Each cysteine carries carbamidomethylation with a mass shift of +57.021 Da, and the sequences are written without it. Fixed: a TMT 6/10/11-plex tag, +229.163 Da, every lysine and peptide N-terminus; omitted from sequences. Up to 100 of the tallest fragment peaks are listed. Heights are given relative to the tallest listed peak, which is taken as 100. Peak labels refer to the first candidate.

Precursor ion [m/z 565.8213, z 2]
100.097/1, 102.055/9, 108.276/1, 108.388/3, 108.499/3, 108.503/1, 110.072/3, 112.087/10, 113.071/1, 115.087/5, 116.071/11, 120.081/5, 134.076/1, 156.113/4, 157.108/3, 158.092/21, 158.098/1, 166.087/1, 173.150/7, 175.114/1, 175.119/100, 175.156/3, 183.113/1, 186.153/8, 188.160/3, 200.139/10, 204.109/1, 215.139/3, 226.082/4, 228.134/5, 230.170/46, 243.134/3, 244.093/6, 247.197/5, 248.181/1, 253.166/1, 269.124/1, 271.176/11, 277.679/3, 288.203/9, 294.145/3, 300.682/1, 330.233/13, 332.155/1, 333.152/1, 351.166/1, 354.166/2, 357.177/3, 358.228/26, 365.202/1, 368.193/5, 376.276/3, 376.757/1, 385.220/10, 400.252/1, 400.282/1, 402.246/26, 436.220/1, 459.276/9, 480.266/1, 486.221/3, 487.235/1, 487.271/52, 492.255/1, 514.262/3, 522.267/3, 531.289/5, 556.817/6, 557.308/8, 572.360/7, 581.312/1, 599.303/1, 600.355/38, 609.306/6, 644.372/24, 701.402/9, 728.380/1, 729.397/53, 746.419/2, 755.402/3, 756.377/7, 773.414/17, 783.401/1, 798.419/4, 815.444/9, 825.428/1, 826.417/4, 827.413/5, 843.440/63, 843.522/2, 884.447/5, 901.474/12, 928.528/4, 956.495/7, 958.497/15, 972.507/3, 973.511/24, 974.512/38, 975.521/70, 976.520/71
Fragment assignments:
mz,ion
175.119,y1
288.203,y2
402.246,y3
531.289,y4
644.372,y5
773.414,y6
358.228,b1
487.271,b2
600.355,b3
729.397,b4
843.440,b5
157.108,y1-H2O
158.092,y1-NH3
271.176,y2-NH3
385.220,y3-NH3
514.262,y4-NH3
755.402,y6-H2O
825.428,b5-H2O
826.417,b5-NH3
330.233,a1
459.276,a2
572.360,a3
701.402,a4
815.444,a5
556.817,prec-H2O++
557.308,prec-NH3++
200.139,int NI-CO
215.139,int EL-CO
226.082,int EN-H2O
228.134,int NI
243.134,int EL
244.093,int EN
357.177,int LEN
486.221,int ELEN
102.055,imm E
112.087,imm R-NH3
230.170,cleaved tag
ID: QELENIR - fair / QELENLR - speculative
I/L variants: identical fragment masses.
Precursor neutral mass: 1129.628 Da

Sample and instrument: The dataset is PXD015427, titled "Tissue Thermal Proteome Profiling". This sample is of Rattus norvegicus origin. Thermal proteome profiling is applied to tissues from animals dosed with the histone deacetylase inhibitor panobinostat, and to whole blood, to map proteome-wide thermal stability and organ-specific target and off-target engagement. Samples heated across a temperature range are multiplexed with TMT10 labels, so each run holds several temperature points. The digestion used trypsin. Acquisition: HCD on Q Exactive.